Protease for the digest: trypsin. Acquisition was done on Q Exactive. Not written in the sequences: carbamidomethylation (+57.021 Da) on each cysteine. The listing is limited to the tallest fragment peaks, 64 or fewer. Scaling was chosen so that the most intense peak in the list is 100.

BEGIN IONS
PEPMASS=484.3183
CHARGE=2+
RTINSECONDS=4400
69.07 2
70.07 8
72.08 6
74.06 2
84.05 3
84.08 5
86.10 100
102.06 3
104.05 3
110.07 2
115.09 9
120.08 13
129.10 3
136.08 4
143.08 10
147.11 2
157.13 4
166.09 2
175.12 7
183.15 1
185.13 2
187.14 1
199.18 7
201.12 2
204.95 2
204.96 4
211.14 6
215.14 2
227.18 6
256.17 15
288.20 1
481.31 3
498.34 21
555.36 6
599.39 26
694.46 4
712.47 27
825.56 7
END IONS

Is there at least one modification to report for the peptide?
Negative.

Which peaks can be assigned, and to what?
| m/z | ion |
|---|---|
| 175.12 | y1 +R |
| 288.20 | y2 +L |
| 498.34 | y4 +PL |
| 599.39 | y5 +T |
| 712.47 | y6 +L |
| 825.56 | y7 +I |
| 143.08 | b2 +AA |
| 256.17 | b3 +I |
| 481.31 | y4-NH3 |
| 694.46 | y6-H2O |
| 115.09 | a2 |
| 157.13 | AI-CO internal |
| 183.15 | PL-CO internal |
| 185.13 | AI internal |
| 187.14 | LT-CO internal |
| 199.18 | IL-CO internal |
| 211.14 | PL internal |
| 215.14 | LT internal |
| 227.18 | IL internal |
| 70.07 | imm P |
| 74.06 | imm T |
| 86.10 | imm L/I |

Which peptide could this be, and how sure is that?
AAILTPLLR
Assignment confidence: 99%

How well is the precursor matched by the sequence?
Error -0.6 ppm vs. calculated m/z 484.3186.

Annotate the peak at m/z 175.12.
The peak at m/z 175.12 is the ion y1, which here means the last residue (R), charge 1+.